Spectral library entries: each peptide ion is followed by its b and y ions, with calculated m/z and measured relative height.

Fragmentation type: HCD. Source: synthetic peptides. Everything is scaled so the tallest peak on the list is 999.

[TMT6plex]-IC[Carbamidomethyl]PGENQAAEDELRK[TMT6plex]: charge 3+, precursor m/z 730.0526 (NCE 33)
```
323.2341, 320 y3++
343.2543, 450 b1
376.2757, 280 y1
387.7554, 599 y4++
445.2689, 250 y5++
503.2849, 629 b2
580.8273, 80 y8++
657.3591, 80 b4
701.8781, 260 y10++
774.5035, 110 y4
786.4017, 270 b5
794.9100, 220 y12++
843.4365, 999 y13++
889.5305, 30 y5
900.4446, 160 b6
906.9410, 130 b14++
923.4518, 989 y14++
1018.5731, 40 y6
1028.5033, 100 b7
1089.6101, 140 y7
1099.5404, 40 b8
1160.6472, 90 y8
1299.6201, 40 b10
1414.6470, 110 b11
1685.8656, 70 y13
```

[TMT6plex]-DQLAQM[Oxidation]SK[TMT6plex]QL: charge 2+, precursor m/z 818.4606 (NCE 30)
```
345.1971, 999 b1
473.2557, 440 b2
586.3398, 519 b3
617.4184, 200 y3
657.3769, 579 b4
688.8840, 340 b8++
704.4504, 280 y4
752.9133, 579 b9++
785.4355, 350 b5
851.4858, 90 y5
932.4709, 90 b6
979.5444, 110 y6
1019.5029, 40 b7
1050.5815, 200 y7
1163.6655, 80 y8
1291.7241, 180 y9
```

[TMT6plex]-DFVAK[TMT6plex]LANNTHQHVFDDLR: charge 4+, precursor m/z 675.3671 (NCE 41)
```
175.1190, 280 y1
288.2030, 999 y2
345.1971, 110 b1
403.2299, 130 y3
492.2656, 70 b2
510.3181, 190 b5++
518.2569, 30 y4
566.8602, 130 b6++
591.3340, 90 b3
600.0052, 60 b12+++
602.3787, 160 b7++
659.4002, 140 b8++
662.3711, 50 b4
665.3253, 170 y5
716.4216, 250 b9++
764.3937, 140 y6
766.9455, 190 b10++
835.4749, 60 b11++
899.5042, 60 b12++
901.4526, 180 y7
1029.5112, 30 y8
```

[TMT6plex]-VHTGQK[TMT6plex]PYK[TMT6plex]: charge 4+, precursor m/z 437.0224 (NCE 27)
```
233.6524, 160 b2++
270.1732, 50 y2++
284.1762, 130 b3++
312.6870, 110 b4++
318.6996, 350 y3++
329.2386, 80 b1
370.5659, 999 b6+++
376.2757, 260 y1
376.7163, 230 b5++
402.9168, 40 b7+++
427.2640, 40 y7+++
466.2975, 280 b2
497.3285, 300 y4++
539.3391, 130 y2
555.3452, 320 b6++
561.3578, 180 y5++
589.8685, 420 y6++
636.3918, 609 y3
640.3923, 130 y7++
```

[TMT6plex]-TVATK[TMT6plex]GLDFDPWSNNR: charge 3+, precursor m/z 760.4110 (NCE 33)
```
175.1190, 40 y1
331.2179, 60 b1
430.2863, 30 b2
480.3181, 50 b5++
490.2368, 10 y4
501.3234, 30 b3
508.8289, 20 b6++
565.3709, 50 b7++
602.3711, 10 b4
622.8843, 290 b8++
696.4186, 30 b9++
753.9321, 999 b10++
773.3689, 739 y6
802.4584, 20 b11++
888.3959, 10 y7
889.9548, 10 y13++
895.4981, 20 b12++
925.4733, 10 y14++
975.0076, 20 y15++
1035.4642, 50 y8
1053.0570, 20 b15++
```